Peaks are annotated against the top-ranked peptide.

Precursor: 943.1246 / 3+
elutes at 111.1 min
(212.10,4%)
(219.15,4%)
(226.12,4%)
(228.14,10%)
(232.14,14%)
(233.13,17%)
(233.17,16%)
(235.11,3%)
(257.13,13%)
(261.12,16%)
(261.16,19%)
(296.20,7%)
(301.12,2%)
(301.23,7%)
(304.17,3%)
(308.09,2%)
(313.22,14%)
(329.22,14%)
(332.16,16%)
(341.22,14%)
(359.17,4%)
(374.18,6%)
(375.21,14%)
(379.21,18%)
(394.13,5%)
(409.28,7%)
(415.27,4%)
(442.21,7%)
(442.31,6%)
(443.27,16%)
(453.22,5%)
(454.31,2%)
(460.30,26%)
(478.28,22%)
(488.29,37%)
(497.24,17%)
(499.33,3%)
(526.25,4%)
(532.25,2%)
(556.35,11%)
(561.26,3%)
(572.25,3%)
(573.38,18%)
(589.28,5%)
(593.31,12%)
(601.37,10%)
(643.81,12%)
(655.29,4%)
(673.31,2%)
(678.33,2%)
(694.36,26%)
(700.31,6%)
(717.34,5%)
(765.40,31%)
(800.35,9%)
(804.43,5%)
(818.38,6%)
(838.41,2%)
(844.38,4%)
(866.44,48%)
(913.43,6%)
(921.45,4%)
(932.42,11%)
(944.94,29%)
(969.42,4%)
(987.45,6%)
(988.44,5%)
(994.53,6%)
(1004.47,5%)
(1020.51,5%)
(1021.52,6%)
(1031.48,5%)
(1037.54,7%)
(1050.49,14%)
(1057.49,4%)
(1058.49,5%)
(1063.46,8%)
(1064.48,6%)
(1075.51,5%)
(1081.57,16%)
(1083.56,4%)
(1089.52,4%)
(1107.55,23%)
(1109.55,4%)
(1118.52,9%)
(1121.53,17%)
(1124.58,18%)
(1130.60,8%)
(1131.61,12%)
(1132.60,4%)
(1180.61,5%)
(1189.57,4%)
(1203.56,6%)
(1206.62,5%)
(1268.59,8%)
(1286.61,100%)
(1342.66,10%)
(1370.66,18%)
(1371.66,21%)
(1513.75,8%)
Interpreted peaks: 232.14 y2, 257.13 b3, 301.12 int. GAGD, 304.17 int. VFG, 359.17 int. TWA, 379.21 y3, 442.21 b5, 478.28 y4, 572.25 b6-NH3, 589.28 b6, 593.31 y5, 694.36 y6, 700.31 b7-NH3, 717.34 b7, 765.40 y7, 866.44 y8, 987.45 b9-NH3, 1004.47 b9, 1020.51 y9-NH3, 1037.54 y9, 1057.49 b10-H2O, 1058.49 b10-H2O 13C, 1075.51 b10, 1107.55 y10-NH3, 1124.58 y10, 1203.56 b11, 1206.62 y11-NH3
Candidates, best first:
1. NAAGQFQTWAQGAGDTVSK(carb)TATDVFGR 90%
Monoisotopic mass: 2826.3321 Da
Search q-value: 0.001
From protein: Secreted protein, putative (IscW_ISCW004311, B7PEZ9)
Location: 178-204
Taxon: Ixodes scapularis
Neutral mass: 2826.352 Da
Order not fixed by the main ion series: N1-A3, G4-Q5, T8-W9, G12-V17, G26-R27

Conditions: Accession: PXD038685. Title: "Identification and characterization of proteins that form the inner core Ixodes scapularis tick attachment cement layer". Organisms in this study: Ixodes scapularis and Oryctolagus cuniculus. Sample conditions: extract: urea protein extract, trypsin digest. The enzyme used for digestion was trypsin. The instrument in this experiment was Q Exactive HF.